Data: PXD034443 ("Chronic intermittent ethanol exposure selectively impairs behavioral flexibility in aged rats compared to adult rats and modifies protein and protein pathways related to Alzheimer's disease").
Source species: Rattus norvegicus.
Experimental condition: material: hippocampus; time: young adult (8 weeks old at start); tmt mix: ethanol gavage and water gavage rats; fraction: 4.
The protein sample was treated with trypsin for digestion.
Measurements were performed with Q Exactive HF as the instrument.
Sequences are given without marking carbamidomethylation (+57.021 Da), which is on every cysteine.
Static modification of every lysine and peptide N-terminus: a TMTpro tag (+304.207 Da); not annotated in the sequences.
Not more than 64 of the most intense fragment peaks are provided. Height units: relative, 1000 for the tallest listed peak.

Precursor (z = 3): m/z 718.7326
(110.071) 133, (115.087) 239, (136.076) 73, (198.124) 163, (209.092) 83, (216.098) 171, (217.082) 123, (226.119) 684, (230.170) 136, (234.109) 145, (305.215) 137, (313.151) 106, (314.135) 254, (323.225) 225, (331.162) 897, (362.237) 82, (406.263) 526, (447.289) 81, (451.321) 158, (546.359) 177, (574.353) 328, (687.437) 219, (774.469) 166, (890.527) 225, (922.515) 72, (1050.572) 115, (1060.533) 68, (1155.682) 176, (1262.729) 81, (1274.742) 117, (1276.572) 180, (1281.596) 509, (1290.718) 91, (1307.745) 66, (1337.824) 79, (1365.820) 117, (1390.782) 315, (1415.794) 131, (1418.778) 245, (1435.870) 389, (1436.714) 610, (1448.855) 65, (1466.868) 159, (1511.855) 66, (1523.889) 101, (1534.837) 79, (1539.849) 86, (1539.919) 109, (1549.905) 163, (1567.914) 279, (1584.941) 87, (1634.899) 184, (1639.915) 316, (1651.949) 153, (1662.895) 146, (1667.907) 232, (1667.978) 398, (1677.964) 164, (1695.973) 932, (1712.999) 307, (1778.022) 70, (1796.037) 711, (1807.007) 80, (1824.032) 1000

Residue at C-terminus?
S, serine.

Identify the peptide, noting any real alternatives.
{"TPALSPQRPLTTQQPQS": "secure"}

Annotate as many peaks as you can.
234.109 = y2, 331.162 = y3, 406.263 = b1, 574.353 = b3, 687.437 = b4, 774.469 = b5, 1155.682 = b8, 1365.820 = b10, 1466.868 = b11, 1567.914 = b12, 1695.973 = b13, 1824.032 = b14, 216.098 = y2-18, 217.082 = y2-17, 313.151 = y3-18, 314.135 = y3-17, 1448.855 = b11-18, 1549.905 = b12-18, 1677.964 = b13-18, 1807.007 = b14-17, 546.359 = a3, 1337.824 = a10, 1539.919 = a12, 1667.978 = a13, 1796.037 = a14, 198.124 = internal-PQ-28, 226.119 = internal-PQ, 305.215 = tag ion